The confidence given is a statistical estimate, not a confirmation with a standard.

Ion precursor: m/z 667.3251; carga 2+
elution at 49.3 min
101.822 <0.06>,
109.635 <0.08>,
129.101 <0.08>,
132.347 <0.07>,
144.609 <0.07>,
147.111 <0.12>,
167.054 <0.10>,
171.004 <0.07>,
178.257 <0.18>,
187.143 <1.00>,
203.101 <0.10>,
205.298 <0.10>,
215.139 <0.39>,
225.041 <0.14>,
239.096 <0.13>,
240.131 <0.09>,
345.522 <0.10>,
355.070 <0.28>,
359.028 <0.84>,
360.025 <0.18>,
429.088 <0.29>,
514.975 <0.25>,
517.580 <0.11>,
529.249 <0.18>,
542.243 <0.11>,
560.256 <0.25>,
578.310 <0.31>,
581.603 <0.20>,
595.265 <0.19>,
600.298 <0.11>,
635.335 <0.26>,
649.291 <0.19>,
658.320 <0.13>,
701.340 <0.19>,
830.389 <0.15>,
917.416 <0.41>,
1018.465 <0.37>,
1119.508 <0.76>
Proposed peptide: TLTTSETAHNMK
How sure: 0.99
Formula: C54H92N16O21S
Calculated mass: 1332.6344 Da
Precursor mass error: +1.0 ppm
Backbone bonds with an ion: 8 of 11
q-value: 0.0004
Observed mass: 1332.636 Da
Matched peaks:
- 147.111: y1
- 529.249: y4
- 600.298: y5
- 701.340: y6
- 830.389: y7
- 917.416: y8
- 1018.465: y9
- 1119.508: y10
- 560.256: y10^2
- 215.139: b2
- 129.101: y1-H2O
- 187.143: a2
- 658.320: precursor-H2O^2
- 203.101: TT internal

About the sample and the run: Yeast (Saccharomyces cerevisiae) strains expressing HA-tagged Tom40 or a Tom40-18 variant were compared with a pdr5-deletion strain carrying the empty p426-ADH vector, four replicates each. The design likely probes proteins associated with the mitochondrial outer membrane translocase Tom40. Sample details: organism: Saccharomyces cerevisiae. The enzyme used for digestion was trypsin. Fragmentation used: HCD.